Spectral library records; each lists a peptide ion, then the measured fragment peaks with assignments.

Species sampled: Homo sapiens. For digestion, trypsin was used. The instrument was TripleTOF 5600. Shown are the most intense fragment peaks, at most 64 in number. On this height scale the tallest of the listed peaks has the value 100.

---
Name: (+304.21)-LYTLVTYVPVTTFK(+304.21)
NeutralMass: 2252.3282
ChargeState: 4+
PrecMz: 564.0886
MZ: [129.054, 130.086, 131.069, 136.076, 141.096, 143.105, 145.110, 147.023, 147.109, 149.036, 158.085, 167.053, 169.134, 175.088, 183.114, 197.130, 201.122, 201.183, 203.183, 205.191, 215.118, 219.194, 221.131, 221.197, 223.075, 237.124, 265.117, 280.165, 296.198, 305.209, 332.704, 346.175, 356.702, 387.242, 389.239, 390.297, 418.297, 451.316, 498.806, 526.101, 547.165, 553.360, 581.366, 598.391, 599.379, 648.396, 664.388, 682.407, 682.412, 683.393, 699.434, 712.368, 712.422, 764.464, 767.499, 777.481, 795.502, 800.476, 811.452, 894.558, 924.539, 959.598, 977.606, 996.578]
intensity: [7, 7, 12, 72, 10, 20, 18, 10, 13, 24, 7, 8, 33, 13, 8, 37, 8, 49, 9, 10, 7, 30, 11, 8, 12, 35, 32, 13, 7, 22, 7, 21, 8, 6, 7, 12, 95, 100, 9, 9, 10, 8, 31, 27, 10, 10, 46, 49, 7, 7, 19, 9, 7, 6, 12, 21, 22, 19, 11, 7, 8, 6, 13, 24]
ion: [null, null, null, "imm(Y)", null, null, null, null, null, null, null, null, "internal VP-CO", null, "internal VT-H2O", "internal VP", "internal VT", null, null, null, null, null, null, null, null, "internal YT-CO", "internal YT", null, "internal VPV", null, null, null, null, null, null, "a1", "b1", "y1", "y6++", null, null, "a2", "b2", "y2", null, null, "b3-H2O", "b3", null, null, "y3", null, null, null, "a4", "b4-H2O", "b4", "y4", null, "b5", null, null, "b6-H2O", null]
Confidence: 0.99

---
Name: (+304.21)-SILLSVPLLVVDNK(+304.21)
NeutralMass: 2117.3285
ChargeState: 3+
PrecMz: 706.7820
MZ: [111.046, 129.055, 131.070, 141.094, 143.102, 145.114, 147.020, 147.108, 149.036, 149.081, 151.035, 167.048, 169.045, 183.148, 185.169, 187.100, 201.182, 203.181, 205.190, 211.144, 213.161, 219.189, 221.194, 225.072, 296.190, 305.212, 324.230, 328.143, 374.224, 392.243, 395.304, 400.760, 423.288, 445.181, 450.292, 450.802, 451.061, 451.312, 459.308, 487.317, 491.292, 505.327, 565.357, 618.405, 635.327, 663.360, 671.292, 680.385, 687.435, 731.501, 778.453, 779.452, 799.514, 800.504, 818.518, 831.451, 878.509, 899.580, 917.596, 991.639, 1014.648, 1127.715, 1127.780, 1201.777]
intensity: [6, 13, 48, 8, 10, 7, 18, 7, 27, 9, 41, 14, 17, 49, 6, 8, 32, 6, 10, 54, 6, 14, 10, 11, 6, 7, 39, 6, 7, 23, 10, 17, 8, 6, 10, 6, 15, 27, 6, 15, 9, 70, 38, 60, 9, 7, 29, 33, 6, 23, 6, 38, 6, 100, 30, 12, 24, 74, 52, 7, 7, 16, 10, 7]
ion: [null, null, null, null, null, null, null, null, null, null, null, null, null, "internal PL-CO", null, null, null, null, null, "internal PL", "internal LV", null, null, null, null, "tag ion", null, null, null, "b1", null, null, null, null, null, null, null, "y1", null, "b2-H2O", null, "b2", "y2", "b3", null, "y3-NH3", null, "y3", null, "b4", null, "y4", null, "b5-H2O", "b5", null, "y5", "b6-H2O", "b6", null, "b7", "b8", null, null]
Confidence: 0.99

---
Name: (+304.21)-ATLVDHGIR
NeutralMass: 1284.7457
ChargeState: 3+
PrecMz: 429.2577
MZ: [110.073, 112.087, 130.083, 136.075, 139.087, 141.095, 143.106, 145.101, 147.110, 149.119, 153.108, 157.103, 158.086, 159.099, 160.098, 161.108, 162.099, 163.105, 175.120, 188.152, 200.172, 201.185, 203.184, 219.193, 235.122, 252.144, 288.200, 290.159, 295.156, 299.173, 304.233, 305.212, 312.174, 323.221, 342.023, 345.230, 346.229, 362.232, 376.249, 405.286, 411.244, 420.257, 433.274, 434.249, 436.263, 440.284, 441.276, 444.288, 451.316, 459.286, 477.296, 482.282, 482.291, 490.290, 547.310, 558.314, 562.334, 572.355, 590.379, 597.307, 618.357, 696.382, 835.507, 1287.810]
intensity: [81, 15, 21, 37, 17, 34, 54, 48, 29, 16, 64, 19, 40, 23, 13, 15, 15, 20, 84, 12, 11, 100, 21, 39, 10, 9, 28, 9, 15, 11, 12, 44, 20, 16, 25, 18, 12, 20, 51, 10, 18, 11, 36, 11, 11, 43, 12, 17, 57, 40, 31, 66, 17, 12, 42, 24, 11, 12, 20, 24, 24, 20, 12, 47]
ion: ["imm(H)", "imm(R-NH3)", null, null, null, null, null, null, null, null, null, null, null, null, null, null, null, null, "y1", null, null, null, null, null, null, null, "y2", null, null, null, null, "tag ion", null, null, null, null, null, null, "b1", null, null, null, null, null, null, null, null, null, null, "b2-H2O", "b2", "y4", null, null, "b8-H2O++", null, null, null, "b3", "y5", null, "y6", null, null]
Confidence: 0.99

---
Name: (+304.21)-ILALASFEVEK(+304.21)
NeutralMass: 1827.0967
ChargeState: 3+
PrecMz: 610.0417
MZ: [129.054, 131.071, 143.111, 145.112, 149.036, 167.050, 201.187, 219.191, 221.201, 235.104, 267.003, 281.050, 310.212, 355.076, 364.151, 418.294, 419.262, 420.255, 451.323, 518.312, 522.344, 531.374, 548.361, 580.370, 602.404, 619.412, 665.386, 715.469, 736.425, 749.385, 778.478, 786.494, 808.477, 855.577, 856.562, 873.562, 891.554, 892.479, 948.568, 949.506, 956.514, 1043.578, 1095.625, 1097.625, 1115.530, 1116.596, 1148.656, 1148.718, 1149.696, 1426.569, 1481.939]
intensity: [16, 20, 23, 20, 39, 20, 58, 39, 16, 23, 13, 16, 30, 34, 13, 72, 20, 13, 96, 23, 39, 72, 20, 59, 100, 100, 43, 13, 13, 13, 72, 16, 25, 20, 30, 16, 16, 10, 45, 10, 10, 7, 10, 6, 7, 3, 3, 3, 16, 3, 3]
ion: [null, null, null, null, null, null, null, null, null, null, null, null, null, null, "internal SFE", "b1", null, null, "y1", null, null, "b2", null, "y2", null, null, null, null, null, null, null, null, "y4", "b6-H2O", null, "b6", null, null, null, null, null, null, "y7-H2O", null, null, null, null, null, "b8", null, null]
Confidence: 0.99